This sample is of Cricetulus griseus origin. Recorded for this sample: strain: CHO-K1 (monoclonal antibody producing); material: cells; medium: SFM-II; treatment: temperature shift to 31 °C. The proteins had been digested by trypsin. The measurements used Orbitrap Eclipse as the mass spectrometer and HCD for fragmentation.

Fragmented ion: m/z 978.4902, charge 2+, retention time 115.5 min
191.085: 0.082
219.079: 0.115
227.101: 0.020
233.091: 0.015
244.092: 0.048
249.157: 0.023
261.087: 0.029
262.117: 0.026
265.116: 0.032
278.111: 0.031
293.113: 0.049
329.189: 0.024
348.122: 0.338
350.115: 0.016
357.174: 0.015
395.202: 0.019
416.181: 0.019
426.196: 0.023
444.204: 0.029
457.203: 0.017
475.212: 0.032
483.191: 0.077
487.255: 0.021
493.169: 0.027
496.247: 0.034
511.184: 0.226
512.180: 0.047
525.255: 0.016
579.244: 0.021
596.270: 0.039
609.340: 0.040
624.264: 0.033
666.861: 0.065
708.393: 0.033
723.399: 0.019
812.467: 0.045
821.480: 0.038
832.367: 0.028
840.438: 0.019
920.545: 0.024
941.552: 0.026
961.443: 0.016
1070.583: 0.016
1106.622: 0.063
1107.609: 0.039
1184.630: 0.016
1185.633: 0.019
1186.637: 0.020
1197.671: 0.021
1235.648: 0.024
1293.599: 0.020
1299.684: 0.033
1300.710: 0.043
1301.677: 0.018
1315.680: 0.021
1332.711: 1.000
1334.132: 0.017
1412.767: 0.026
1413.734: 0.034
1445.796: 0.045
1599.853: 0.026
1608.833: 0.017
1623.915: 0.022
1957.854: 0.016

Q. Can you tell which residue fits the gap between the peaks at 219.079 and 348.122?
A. The gap equals 129.043 and corresponds to glutamate (E), which has a residue mass of 129.043.

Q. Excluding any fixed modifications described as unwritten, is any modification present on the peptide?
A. Modifications to report: none.

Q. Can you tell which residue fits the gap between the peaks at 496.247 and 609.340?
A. Measured gap 113.093 versus residue mass 113.084: a match to leucine or isoleucine (L/I).

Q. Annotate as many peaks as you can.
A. a2 at 191.085; b2 at 219.079; int(PE) at 227.101; int(ME) at 261.087; int(TY) at 265.116; int(EY) at 293.113; b3 at 348.122; y3 at 395.202; a4 at 483.191; b4-H2O at 493.169; y4 at 496.247; b4 at 511.184; a5 at 596.270; y5 at 609.340; b5 at 624.264; y12++ at 666.861; y6 at 708.393; y13++ at 723.399; y7 at 821.480; b7-H2O at 832.367; y8 at 920.545; y10 at 1106.622; y11 at 1235.648; y12-NH3 at 1315.680; y12 at 1332.711; y13 at 1445.796; y14 at 1608.833

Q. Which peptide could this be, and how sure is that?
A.
  SMEYIPEGEVLVLTYGR, probability 0.99

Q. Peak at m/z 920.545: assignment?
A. That's y8 at m/z 920.545, in other words the last 8 residues (VLVLTYGR), charge 1+.

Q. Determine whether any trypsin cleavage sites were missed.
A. Zero missed sites.

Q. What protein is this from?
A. Serine-threonine kinase receptor-associated protein (Strap, A0A8C2LHH8), residues 188 to 204 (other genes whose proteins hold it: 1).

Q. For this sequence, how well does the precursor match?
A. -2.6 ppm, based on a calculated m/z of 978.4928.